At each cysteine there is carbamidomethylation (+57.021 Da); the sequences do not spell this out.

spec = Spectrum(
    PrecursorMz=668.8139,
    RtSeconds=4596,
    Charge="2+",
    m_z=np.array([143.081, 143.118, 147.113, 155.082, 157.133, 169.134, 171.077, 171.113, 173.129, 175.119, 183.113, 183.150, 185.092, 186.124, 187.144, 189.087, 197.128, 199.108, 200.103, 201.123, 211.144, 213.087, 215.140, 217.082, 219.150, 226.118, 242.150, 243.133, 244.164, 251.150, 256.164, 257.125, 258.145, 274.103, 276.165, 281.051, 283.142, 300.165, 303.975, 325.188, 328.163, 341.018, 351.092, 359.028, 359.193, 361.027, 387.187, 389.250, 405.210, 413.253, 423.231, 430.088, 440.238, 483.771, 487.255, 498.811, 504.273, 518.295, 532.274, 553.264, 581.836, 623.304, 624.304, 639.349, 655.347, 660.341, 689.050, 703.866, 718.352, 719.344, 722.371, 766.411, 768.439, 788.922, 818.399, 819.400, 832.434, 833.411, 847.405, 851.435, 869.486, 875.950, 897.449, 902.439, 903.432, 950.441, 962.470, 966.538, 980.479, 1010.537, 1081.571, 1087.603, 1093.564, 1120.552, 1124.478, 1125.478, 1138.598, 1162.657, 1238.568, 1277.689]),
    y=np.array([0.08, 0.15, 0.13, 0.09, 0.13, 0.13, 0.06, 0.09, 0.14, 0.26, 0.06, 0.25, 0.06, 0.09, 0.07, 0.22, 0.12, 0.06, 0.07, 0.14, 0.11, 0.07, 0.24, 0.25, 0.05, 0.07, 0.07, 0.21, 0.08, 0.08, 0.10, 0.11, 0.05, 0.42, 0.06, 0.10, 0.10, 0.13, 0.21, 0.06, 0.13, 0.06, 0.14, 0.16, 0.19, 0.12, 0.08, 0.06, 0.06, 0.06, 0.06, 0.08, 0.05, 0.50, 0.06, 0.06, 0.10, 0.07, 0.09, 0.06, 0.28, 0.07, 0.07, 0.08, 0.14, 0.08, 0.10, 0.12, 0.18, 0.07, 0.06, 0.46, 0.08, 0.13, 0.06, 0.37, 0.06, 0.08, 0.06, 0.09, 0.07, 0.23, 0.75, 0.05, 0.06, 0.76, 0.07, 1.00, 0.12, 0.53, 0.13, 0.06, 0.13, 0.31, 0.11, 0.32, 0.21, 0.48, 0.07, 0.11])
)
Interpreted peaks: {"y1": 175.119, "y4": 532.274, "y5": 718.352, "y6": 819.400, "y7": 950.441, "y9": 1120.552, "b2": 217.082, "b3": 274.103, "b4": 387.187, "a2": 189.087, "a4": 359.193}
Suggested sequence: SEGIMTWELDR
Confidence: 99%
Modifications: none
Chemical formula: C57H89N15O20S
Precursor mass error: +0.3 ppm
Protein match: GPI-anchor transamidase component PIGS (PIGS, Q3SZL5)
Residues: 415-425
Stretches of unproven order: S1-E2, E8-D10

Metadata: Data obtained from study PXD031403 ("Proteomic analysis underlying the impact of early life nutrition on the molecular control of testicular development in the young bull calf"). The specimen is from Bos taurus. The digestion used trypsin. Measured on Q Exactive (HCD).